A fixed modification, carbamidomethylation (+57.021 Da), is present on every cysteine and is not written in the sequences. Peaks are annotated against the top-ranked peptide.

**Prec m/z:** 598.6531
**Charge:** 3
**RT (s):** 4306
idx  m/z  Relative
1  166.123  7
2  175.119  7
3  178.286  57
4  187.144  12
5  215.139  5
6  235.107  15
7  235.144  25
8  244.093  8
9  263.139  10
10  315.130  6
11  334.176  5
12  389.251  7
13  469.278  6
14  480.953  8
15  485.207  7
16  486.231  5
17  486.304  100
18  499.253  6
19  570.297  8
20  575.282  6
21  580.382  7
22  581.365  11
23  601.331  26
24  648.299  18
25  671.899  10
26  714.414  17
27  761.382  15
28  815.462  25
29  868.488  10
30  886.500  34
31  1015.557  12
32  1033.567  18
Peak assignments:
175.119  y1 +R
389.251  y3 +TL
486.304  y4 +P
601.331  y5 +D
714.414  y6 +L
815.462  y7 +T
886.500  y8 +A
1033.567  y9 +F
263.139  b2 +VY
334.176  b3 +A
648.299  b6 +ADQ
761.382  b7 +L
469.278  y4-NH3
868.488  y8-H2O
1015.557  y9-H2O
235.144  a2
187.144  internal TL-CO
215.139  internal TL
235.107  internal YA
244.093  internal DQ
315.130  internal ADQ
Putative IDs:
1) VYAADQLFATLDPTLR	0.99
Chemical formula: C82H128N20O25 | Monoisotopic mass: 1792.9359 Da | Error: +0.8 ppm | Matched intensity: 74% | Backbone bonds with an ion: 11 of 15 | Species: Escherichia coli | Measured neutral mass: 1792.937 Da

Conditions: The sample was obtained from Escherichia coli. Recorded for this sample: run type: fraction series; strain: K12; material: affinity pull-down eluate from cell lysate; genotype: SPA-tagged nusG; treatment: anti-FLAG pull-down, bait NusG; extract: sulfo-SDA crosslinked tryptic peptides, peptide size exclusion fraction; fraction: SEC fraction 08. Protease for the digest: trypsin. For these measurements the instrument was Orbitrap Fusion Lumos.